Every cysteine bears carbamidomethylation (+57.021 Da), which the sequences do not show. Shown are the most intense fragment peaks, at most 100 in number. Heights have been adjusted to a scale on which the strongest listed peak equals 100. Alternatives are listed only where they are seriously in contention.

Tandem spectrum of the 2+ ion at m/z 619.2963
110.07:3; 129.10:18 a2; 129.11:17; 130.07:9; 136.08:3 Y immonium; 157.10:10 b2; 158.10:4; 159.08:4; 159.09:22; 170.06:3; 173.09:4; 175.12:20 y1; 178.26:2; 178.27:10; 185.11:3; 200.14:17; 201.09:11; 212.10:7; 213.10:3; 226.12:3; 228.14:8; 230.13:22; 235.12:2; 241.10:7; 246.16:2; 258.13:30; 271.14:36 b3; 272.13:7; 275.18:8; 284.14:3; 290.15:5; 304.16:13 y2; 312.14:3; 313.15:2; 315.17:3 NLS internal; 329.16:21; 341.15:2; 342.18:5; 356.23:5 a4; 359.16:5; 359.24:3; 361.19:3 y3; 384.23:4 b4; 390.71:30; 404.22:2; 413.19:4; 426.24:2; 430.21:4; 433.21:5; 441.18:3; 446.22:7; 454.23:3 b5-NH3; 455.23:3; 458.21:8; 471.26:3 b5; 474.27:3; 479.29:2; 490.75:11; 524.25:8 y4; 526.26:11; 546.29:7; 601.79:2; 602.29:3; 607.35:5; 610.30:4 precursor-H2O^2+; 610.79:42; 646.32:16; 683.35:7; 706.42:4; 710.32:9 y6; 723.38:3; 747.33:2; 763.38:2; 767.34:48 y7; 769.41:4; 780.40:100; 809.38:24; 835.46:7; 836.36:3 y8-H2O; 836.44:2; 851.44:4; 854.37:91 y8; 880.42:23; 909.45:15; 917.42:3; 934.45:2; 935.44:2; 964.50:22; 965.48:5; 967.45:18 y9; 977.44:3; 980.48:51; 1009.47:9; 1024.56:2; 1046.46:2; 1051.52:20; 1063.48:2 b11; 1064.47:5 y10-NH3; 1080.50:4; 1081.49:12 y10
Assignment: GVNLSGGEYGER
Match confidence: very high
Alternatives: none
Formula: C51H80N16O20; Theoretical neutral mass: 1236.5735 Da; Intensity explained: 30%; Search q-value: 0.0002; Residues whose order the peaks leave open: G1-V2, G7-E8
Looks chimeric with: ASAEAYGDDALR/2 at m/z 619.79, with b2 159.08, b4 359.16, y3 359.24, y4 474.27, y6 646.32, y7 809.38, y8 880.42, y9 1009.47, y10 1080.50

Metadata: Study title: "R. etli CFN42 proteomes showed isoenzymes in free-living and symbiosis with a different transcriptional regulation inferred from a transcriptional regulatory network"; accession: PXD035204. Species sampled: Rhizobium etli CFN 42. Recorded for this sample: strain: CFN42; material: bacteroids from root nodules; setting: symbiosis with Phaseolus vulgaris; time: 18 days post-inoculation. Enzyme used for proteolysis: trypsin. Spectra were acquired by HCD fragmentation; the instrument was LTQ.